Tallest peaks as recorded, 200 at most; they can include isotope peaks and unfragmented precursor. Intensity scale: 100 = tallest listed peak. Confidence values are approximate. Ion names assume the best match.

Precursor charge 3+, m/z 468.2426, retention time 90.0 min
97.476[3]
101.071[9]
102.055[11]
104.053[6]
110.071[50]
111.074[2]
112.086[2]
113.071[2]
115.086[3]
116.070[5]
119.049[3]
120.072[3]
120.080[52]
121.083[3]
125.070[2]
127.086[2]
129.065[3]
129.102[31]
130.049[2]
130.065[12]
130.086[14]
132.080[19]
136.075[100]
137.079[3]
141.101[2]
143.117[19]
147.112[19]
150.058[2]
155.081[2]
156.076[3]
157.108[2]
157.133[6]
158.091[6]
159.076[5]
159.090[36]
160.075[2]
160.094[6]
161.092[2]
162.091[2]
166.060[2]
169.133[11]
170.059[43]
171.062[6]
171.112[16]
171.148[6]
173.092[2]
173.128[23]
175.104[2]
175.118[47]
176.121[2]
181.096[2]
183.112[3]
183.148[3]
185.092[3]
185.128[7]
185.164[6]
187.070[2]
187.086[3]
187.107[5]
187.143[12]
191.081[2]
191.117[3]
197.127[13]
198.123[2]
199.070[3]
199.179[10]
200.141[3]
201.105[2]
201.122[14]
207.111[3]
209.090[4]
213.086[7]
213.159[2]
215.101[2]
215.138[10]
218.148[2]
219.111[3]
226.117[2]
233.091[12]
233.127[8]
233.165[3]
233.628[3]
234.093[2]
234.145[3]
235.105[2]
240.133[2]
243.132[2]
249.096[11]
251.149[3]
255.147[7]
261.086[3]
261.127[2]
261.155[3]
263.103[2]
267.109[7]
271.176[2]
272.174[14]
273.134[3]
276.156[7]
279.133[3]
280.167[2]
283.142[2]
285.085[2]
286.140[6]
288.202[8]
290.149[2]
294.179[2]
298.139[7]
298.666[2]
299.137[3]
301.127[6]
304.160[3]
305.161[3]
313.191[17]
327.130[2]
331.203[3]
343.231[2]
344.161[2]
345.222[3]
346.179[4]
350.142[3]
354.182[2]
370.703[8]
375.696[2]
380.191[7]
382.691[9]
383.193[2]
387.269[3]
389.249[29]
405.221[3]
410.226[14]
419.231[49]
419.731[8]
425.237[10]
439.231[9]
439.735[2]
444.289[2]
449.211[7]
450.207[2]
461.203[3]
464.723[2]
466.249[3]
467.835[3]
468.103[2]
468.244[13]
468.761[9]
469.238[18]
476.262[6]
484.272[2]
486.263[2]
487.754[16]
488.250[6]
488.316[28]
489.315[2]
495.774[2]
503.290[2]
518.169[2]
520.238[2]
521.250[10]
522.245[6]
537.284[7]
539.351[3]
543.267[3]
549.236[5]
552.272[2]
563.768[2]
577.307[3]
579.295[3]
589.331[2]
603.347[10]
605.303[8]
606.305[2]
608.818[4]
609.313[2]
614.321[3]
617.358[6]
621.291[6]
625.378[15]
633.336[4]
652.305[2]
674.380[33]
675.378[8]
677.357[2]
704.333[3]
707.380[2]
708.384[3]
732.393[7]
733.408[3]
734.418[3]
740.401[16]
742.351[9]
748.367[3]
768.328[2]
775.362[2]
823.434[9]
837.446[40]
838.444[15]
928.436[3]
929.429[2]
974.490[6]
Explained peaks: 175.118 -> y1, 288.202 -> y2, 389.249 -> y3, 488.316 -> y4, 617.358 -> y5, 674.380 -> y6, 837.446 -> y7, 419.231 -> y7^2+, 974.490 -> y8, 487.754 -> y8^2+, 552.272 -> y9^2+, 608.818 -> y10^2+, 157.108 -> y1-18, 158.091 -> y1-17, 271.176 -> y2-17, 410.226 -> y7-18^2+, 543.267 -> y9-18^2+, 272.174 -> a2, 159.076 -> int GE-28, 173.128 -> int VT-28, 183.112 -> int VT-18, 187.070 -> int GE, 187.143 -> int TL-28, 197.127 -> int TL-18, 201.122 -> int VT, 215.138 -> int TL, 243.132 -> int IE, 249.096 -> int EH-18, 267.109 -> int EH, 273.134 -> int HY-28, 286.140 -> int GEV, 301.127 -> int HY, 380.191 -> int IEH, 102.055 -> E immonium, 110.071 -> H immonium, 112.086 -> R-17 immonium, 136.075 -> Y immonium, 159.090 -> W immonium, 111.074 -> H immonium isotope, 137.079 -> Y immonium isotope, 160.094 -> W immonium isotope, 176.121 -> y1 isotope, 419.731 -> y7^2+ isotope, 489.315 -> y4 isotope, 675.378 -> y6 isotope, 838.444 -> y7 isotope
Best hit: WIEHYGEVTLR
How sure: firm, 99%
PTMs: none
Share of listed intensity explained: 45%
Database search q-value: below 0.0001
Organism: Mus musculus
Order taken from the database: none

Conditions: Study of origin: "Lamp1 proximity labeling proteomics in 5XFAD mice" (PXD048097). Biological source: Mus musculus. Recorded for this sample: treatment: proximity labeling with Lamp1 bait. The enzyme used for digestion was trypsin. Run on Q Exactive, fragmented with HCD.